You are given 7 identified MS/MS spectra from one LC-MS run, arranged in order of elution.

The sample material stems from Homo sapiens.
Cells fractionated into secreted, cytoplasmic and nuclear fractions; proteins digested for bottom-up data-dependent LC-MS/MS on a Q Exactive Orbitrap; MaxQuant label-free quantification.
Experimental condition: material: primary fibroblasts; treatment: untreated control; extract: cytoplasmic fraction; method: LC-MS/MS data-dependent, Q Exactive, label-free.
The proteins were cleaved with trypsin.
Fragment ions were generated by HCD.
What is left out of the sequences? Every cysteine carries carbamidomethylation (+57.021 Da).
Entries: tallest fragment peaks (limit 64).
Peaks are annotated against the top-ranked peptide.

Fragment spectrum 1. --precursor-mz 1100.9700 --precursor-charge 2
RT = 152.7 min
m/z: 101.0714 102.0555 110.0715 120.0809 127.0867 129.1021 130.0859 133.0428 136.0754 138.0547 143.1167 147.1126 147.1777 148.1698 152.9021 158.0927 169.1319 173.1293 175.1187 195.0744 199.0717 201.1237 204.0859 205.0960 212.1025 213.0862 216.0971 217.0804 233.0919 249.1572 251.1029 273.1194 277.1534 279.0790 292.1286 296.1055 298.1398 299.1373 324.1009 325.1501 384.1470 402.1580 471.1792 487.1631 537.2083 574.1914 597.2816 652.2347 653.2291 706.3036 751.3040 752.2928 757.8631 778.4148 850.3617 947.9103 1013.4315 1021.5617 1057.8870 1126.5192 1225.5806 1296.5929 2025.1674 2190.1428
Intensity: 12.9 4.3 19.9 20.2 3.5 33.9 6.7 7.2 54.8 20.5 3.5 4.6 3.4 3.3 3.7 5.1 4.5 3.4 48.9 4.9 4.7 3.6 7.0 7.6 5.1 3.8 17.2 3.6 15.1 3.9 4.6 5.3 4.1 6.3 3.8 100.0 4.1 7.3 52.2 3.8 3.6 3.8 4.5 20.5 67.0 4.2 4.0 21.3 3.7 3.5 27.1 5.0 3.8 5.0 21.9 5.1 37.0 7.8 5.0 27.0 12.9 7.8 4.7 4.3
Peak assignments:
| m/z | ion |
|---|---|
| 175.1187 | y1+ +R |
| 537.2083 | y4+ +SCD |
| 652.2347 | y5+ +D |
| 751.3040 | y6+ +V |
| 1013.4315 | y8+ +YV |
| 1126.5192 | y9+ +I |
| 1225.5806 | y10+ +V |
| 324.1009 | b2+ +CY |
| 487.1631 | b3+ +Y |
| 574.1914 | b4+ +S |
| 158.0927 | y1-NH3+ |
| 273.1194 | y2-NH3+ |
| 133.0428 | a1+ |
| 296.1055 | a2+ |
| 199.0717 | internal TD-H2O |
| 216.0971 | internal NT |
| 217.0804 | internal TD |
| 233.0919 | internal YS-H2O |
| 249.1572 | internal IY-CO |
| 251.1029 | internal YS |
| 277.1534 | internal IY |
| 402.1580 | internal NTDA |
| 136.0754 | imm. Y |
First choice: CYYSNTDAVIYVVDSCDR selected as M+1 [90%]

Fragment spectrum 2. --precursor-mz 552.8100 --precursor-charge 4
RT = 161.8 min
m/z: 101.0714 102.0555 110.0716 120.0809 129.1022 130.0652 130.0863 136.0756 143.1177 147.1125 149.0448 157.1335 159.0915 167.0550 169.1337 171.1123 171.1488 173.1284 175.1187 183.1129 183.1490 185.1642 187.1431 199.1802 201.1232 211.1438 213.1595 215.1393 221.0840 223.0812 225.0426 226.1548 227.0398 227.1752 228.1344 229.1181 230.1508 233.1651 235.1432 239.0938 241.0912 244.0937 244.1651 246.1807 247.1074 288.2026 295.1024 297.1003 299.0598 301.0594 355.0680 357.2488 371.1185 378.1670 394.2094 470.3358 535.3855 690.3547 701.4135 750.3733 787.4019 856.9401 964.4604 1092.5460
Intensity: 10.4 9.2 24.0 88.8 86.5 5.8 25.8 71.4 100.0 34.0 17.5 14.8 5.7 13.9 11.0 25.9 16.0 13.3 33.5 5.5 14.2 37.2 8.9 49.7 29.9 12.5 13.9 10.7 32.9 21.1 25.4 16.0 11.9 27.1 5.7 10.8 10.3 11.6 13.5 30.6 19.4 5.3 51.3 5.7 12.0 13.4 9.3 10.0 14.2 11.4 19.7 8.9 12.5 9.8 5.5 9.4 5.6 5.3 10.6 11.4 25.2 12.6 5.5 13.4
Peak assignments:
| m/z | ion |
|---|---|
| 147.1125 | y1+ +K |
| 244.1651 | y2+ +P |
| 357.2488 | y3+ +L |
| 964.4604 | y8+ |
| 1092.5460 | y9+ +K |
| 856.9401 | y14++ |
| 171.1123 | b2+ +GI |
| 129.1022 | y1-H2O+ |
| 130.0863 | y1-NH3+ |
| 226.1548 | y2-H2O+ |
| 143.1177 | a2+ |
| 378.1670 | internal VYD |
| 102.0555 | imm. E |
| 120.0809 | imm. F |
| 136.0756 | imm. Y |
First choice: GIILVYDITKKETFDDLPK [90%]

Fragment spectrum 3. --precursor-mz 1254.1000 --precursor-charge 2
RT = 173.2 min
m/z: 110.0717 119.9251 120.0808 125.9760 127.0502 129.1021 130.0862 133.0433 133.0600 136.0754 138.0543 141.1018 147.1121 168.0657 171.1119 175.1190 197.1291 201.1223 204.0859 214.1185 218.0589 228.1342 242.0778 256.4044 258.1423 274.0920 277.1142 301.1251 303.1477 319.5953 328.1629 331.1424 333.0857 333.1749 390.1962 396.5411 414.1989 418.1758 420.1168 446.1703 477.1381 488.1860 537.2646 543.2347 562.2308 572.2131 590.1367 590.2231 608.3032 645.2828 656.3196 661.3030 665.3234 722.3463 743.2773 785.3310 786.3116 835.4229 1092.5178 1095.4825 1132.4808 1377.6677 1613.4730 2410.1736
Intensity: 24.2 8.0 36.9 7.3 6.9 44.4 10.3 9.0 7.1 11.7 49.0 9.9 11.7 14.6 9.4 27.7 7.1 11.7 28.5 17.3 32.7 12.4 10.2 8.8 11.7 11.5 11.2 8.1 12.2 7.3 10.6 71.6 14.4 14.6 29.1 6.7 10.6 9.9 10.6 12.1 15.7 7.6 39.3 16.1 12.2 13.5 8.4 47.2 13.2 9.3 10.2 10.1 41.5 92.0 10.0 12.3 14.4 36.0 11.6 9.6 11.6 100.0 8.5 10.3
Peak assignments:
| m/z | ion |
|---|---|
| 147.1121 | y1+ +K |
| 333.1749 | y3+ +GE |
| 390.1962 | y4+ +G |
| 537.2646 | y5+ +F |
| 608.3032 | y6+ +A |
| 665.3234 | y7+ +G |
| 722.3463 | y8+ +G |
| 835.4229 | y9+ +I |
| 1092.5178 | y12+ +GAE |
| 1377.6677 | y15+ +PTS |
| 420.1168 | b4+ |
| 477.1381 | b5+ +G |
| 590.2231 | b6+ +I |
| 129.1021 | y1-H2O+ |
| 130.0862 | y1-NH3+ |
| 258.1423 | y2-H2O+ |
| 127.0502 | b2-H2O+ |
| 242.0778 | b3-H2O+ |
| 572.2131 | b6-H2O+ |
| 785.3310 | b8-H2O+ |
| 786.3116 | b8-NH3+ |
| 562.2308 | a6+ |
| 171.1119 | internal GI |
| 214.1185 | internal VN |
| 218.0589 | internal CG |
| 228.1342 | internal NI |
| 328.1629 | internal NVN |
| 331.1424 | internal CGI |
| 333.0857 | internal DCG |
| 414.1989 | internal PTSGA |
| 446.1703 | internal DCGI |
| 543.2347 | internal PTSGAE |
| 120.0808 | imm. F |
| 133.0433 | imm. C(cam) |
First choice: GSDCGIVNVNIPTSGAEIGGAFGGEK selected as M+1 [90%]

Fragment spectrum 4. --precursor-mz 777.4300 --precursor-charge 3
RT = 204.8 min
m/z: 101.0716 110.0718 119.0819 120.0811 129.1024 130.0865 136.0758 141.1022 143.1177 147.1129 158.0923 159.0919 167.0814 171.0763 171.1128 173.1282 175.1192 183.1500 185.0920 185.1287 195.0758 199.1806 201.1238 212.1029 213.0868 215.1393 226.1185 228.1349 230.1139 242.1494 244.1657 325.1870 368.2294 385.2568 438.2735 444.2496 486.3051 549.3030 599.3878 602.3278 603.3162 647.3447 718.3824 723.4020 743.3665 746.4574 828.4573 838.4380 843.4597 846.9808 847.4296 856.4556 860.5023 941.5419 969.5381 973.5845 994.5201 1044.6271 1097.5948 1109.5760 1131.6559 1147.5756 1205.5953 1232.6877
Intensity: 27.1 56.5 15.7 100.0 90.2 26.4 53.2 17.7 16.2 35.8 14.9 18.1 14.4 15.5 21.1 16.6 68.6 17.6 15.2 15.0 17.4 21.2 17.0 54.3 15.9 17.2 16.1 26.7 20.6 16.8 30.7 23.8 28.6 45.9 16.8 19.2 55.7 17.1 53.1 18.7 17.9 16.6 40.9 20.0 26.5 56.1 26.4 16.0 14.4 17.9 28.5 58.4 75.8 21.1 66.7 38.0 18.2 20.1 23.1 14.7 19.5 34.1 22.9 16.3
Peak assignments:
| m/z | ion |
|---|---|
| 175.1192 | y1+ +R |
| 385.2568 | y3+ +PL |
| 486.3051 | y4+ +T |
| 599.3878 | y5+ +L |
| 746.4574 | y6+ +F |
| 860.5023 | y7+ +N |
| 973.5845 | y8+ +L |
| 1044.6271 | y9+ +A |
| 1131.6559 | y10+ +S |
| 171.1128 | b2+ +IG |
| 743.3665 | b7+ |
| 856.4556 | b8+ +L |
| 969.5381 | b9+ +I |
| 1097.5948 | b10+ +Q |
| 549.3030 | b10++ |
| 158.0923 | y1-NH3+ |
| 368.2294 | y3-NH3+ |
| 325.1870 | b4-H2O+ |
| 838.4380 | b8-H2O+ |
| 143.1177 | a2+ |
| 244.1657 | a3+ |
| 828.4573 | a8+ |
| 941.5419 | a9+ |
| 185.1287 | internal AL |
| 212.1029 | internal QT-H2O |
| 215.1393 | internal LT |
| 228.1349 | internal LN |
| 230.1139 | internal QT |
| 242.1494 | internal IQ |
| 101.0716 | imm. Q |
| 120.0811 | imm. F |
First choice: IGTADRELIQTSALNFLTPLR selected as M+1 [85%]

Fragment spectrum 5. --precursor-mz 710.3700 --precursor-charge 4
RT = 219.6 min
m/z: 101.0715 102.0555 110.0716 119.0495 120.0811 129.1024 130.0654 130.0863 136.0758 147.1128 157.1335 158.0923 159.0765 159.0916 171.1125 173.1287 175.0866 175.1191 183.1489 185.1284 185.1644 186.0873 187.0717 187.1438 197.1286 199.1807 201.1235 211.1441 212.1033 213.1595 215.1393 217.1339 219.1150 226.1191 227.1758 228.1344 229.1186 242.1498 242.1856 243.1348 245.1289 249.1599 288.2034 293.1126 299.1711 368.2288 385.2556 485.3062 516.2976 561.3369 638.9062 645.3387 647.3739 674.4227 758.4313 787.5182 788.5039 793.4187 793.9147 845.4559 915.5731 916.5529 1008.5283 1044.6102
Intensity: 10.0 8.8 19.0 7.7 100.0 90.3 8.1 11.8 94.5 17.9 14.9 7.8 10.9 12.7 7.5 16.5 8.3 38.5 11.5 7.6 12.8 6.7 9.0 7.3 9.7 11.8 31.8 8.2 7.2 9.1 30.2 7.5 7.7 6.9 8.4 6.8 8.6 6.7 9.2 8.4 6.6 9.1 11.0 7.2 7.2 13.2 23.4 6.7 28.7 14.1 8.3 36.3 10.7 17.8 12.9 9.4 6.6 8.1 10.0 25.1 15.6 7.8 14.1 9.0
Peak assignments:
| m/z | ion |
|---|---|
| 175.1191 | y1+ +R |
| 288.2034 | y2+ +I |
| 385.2556 | y3+ +P |
| 516.2976 | y4+ +M |
| 645.3387 | y5+ +E |
| 758.4313 | y6+ +L |
| 845.4559 | y7+ +S |
| 1008.5283 | y8+ +Y |
| 242.1856 | b2+ +KI |
| 647.3739 | b5+ +YEI |
| 793.4187 | b13++ |
| 158.0923 | y1-NH3+ |
| 368.2288 | y3-NH3+ |
| 157.1335 | internal AL-CO |
| 173.1287 | internal SL-CO |
| 183.1489 | internal PI-CO |
| 185.1284 | internal AL |
| 201.1235 | internal SL |
| 211.1441 | internal PI |
| 212.1033 | internal NP |
| 215.1393 | internal EI-CO |
| 217.1339 | internal PF-CO |
| 219.1150 | internal FA |
| 243.1348 | internal EI |
| 245.1289 | internal PF |
| 293.1126 | internal YE |
| 102.0555 | imm. E |
| 120.0811 | imm. F |
| 136.0758 | imm. Y |
| 793.9147 | b13++ M+1 |
First choice: KIYEIYSDFALKNPFYSLEMPIR selected as M+1 [85%]

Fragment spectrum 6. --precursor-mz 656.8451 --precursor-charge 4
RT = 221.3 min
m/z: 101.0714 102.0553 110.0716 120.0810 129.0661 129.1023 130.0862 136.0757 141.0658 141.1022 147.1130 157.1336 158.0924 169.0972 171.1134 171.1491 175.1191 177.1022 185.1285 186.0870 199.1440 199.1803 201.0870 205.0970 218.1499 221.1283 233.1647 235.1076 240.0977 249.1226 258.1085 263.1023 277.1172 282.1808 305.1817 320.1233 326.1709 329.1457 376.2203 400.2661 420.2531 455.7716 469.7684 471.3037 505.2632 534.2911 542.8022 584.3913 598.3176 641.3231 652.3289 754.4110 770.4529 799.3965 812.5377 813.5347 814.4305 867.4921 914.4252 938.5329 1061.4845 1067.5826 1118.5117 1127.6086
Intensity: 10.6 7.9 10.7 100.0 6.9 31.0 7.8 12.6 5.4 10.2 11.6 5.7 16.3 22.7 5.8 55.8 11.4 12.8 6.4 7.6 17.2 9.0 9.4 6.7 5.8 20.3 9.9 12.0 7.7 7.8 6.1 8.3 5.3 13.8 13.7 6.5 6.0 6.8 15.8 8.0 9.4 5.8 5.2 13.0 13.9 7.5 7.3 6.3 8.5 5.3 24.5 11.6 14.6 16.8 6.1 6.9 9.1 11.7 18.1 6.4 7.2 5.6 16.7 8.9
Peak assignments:
| m/z | ion |
|---|---|
| 147.1130 | y1+ +K |
| 218.1499 | y2+ +A |
| 305.1817 | y3+ +S |
| 376.2203 | y4+ +A |
| 505.2632 | y5+ +E |
| 652.3289 | y6+ +F |
| 799.3965 | y7+ +F |
| 914.4252 | y8+ +D |
| 1061.4845 | y9+ +F |
| 1118.5117 | y10+ +G |
| 199.1440 | b2+ +VV |
| 129.1023 | y1-H2O+ |
| 130.0862 | y1-NH3+ |
| 171.1491 | a2+ |
| 157.1336 | internal LA-CO |
| 158.0924 | internal GQ-CO |
| 171.1134 | internal LG |
| 177.1022 | internal GF-CO |
| 185.1285 | internal LA |
| 186.0870 | internal GQ |
| 201.0870 | internal AE |
| 205.0970 | internal GF |
| 235.1076 | internal FD-CO |
| 240.0977 | internal EQ-H2O |
| 249.1226 | internal FE-CO |
| 258.1085 | internal EQ |
| 263.1023 | internal FD |
| 277.1172 | internal FE |
| 320.1233 | internal GFD |
| 329.1457 | internal AEQ |
| 641.3231 | internal PTEKGQ |
| 101.0714 | imm. Q |
| 102.0553 | imm. E |
| 120.0810 | imm. F |
First choice: VVPTEKGQLLAEQLGFDFFEASAK [90%]

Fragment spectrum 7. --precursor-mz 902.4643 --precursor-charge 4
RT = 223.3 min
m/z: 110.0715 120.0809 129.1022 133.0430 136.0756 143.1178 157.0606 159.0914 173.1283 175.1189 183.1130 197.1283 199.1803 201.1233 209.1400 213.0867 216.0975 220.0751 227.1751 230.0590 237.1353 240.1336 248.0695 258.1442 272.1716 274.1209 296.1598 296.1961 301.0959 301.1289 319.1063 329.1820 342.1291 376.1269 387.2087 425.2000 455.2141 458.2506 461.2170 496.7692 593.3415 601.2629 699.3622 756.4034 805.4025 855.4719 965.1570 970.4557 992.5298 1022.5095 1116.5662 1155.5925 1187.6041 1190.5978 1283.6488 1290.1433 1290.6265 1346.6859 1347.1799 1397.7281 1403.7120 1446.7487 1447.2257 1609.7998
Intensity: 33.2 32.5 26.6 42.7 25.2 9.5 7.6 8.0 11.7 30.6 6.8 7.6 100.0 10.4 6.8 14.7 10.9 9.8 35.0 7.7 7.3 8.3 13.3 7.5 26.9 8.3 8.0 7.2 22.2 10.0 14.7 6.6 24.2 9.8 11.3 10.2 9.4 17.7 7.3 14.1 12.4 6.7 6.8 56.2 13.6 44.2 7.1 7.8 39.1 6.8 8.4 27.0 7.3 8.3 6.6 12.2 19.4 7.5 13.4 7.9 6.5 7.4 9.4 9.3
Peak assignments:
| m/z | ion |
|---|---|
| 175.1189 | y1+ +R |
| 593.3415 | y5+ |
| 756.4034 | y6+ +Y |
| 855.4719 | y7+ +V |
| 992.5298 | y8+ +H |
| 496.7692 | y8++ |
| 1155.5925 | y9+ +Y |
| 1397.7281 | y11+ +EI |
| 699.3622 | y11++ |
| 1609.7998 | y13+ +PD |
| 805.4025 | y13++ |
| 227.1751 | b2+ +II |
| 387.2087 | b3+ +C |
| 1116.5662 | y18-H2O++ |
| 199.1803 | a2+ |
| 173.1283 | internal LS-CO |
| 183.1130 | internal LS-H2O |
| 201.1233 | internal LS |
| 209.1400 | internal HV-CO |
| 213.0867 | internal PD |
| 216.0975 | internal SAG |
| 220.0751 | internal CS-CO |
| 230.0590 | internal CS-H2O |
| 237.1353 | internal HV |
| 240.1336 | internal GLS-H2O |
| 248.0695 | internal CS |
| 258.1442 | internal GLS |
| 274.1209 | internal IC |
| 301.0959 | internal CSA-H2O |
| 301.1289 | internal YH |
| 319.1063 | internal CSA |
| 329.1820 | internal SAGL |
| 342.1291 | internal PDE |
| 376.1269 | internal CSAG |
| 455.2141 | internal LPDE |
| 110.0715 | imm. H |
| 120.0809 | imm. F |
| 133.0430 | imm. C(cam) |
| 136.0756 | imm. Y |
First choice: IICSAGLSLLAEERQENLPDEIYHVYSFALR [90%]